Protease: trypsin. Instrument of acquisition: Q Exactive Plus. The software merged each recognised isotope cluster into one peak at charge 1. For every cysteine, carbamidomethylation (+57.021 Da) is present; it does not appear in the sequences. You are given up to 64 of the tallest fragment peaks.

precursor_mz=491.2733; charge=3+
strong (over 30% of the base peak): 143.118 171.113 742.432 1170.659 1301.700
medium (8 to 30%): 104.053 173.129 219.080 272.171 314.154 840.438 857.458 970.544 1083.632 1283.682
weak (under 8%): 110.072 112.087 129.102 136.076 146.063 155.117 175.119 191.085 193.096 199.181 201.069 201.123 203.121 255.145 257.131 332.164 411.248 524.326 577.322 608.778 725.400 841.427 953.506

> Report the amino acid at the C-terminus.
Arginine (R)

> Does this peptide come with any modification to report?
None to report.

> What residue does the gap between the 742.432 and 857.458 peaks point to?
Difference 115.026, in line with aspartate (D) (residue mass 115.027).

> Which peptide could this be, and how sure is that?
1. AVMSLIDSNIRPR (prob. 99%)

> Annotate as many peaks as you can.
175.119 → y1
272.171 → y2
742.432 → y6
857.458 → y7
970.544 → y8
1083.632 → y9
1170.659 → y10
1301.700 → y11
171.113 → b2
255.145 → y2-NH3
411.248 → y3-NH3
524.326 → y4-NH3
725.400 → y6-NH3
840.438 → y7-NH3
577.322 → y10-NH3 2+
1283.682 → y11-H2O
143.118 → a2
173.129 → int SL-CO
191.085 → int MS-CO
201.069 → int MS-H2O
201.123 → int SL
219.080 → int MS
314.154 → int MSL-H2O
332.164 → int MSL
104.053 → imm(M)
112.087 → imm(R-NH3)

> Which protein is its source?
Dihydroxy-acid dehydratase (ilvD, A0A060HN71), residues 236 to 248.

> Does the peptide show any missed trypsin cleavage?
No.

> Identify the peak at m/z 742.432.
m/z 742.432 represents y6, namely the last 6 residues (SNIRPR), charge 1+.

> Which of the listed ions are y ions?
y1, y2, y6, y7, y8, y9, y10 and y11.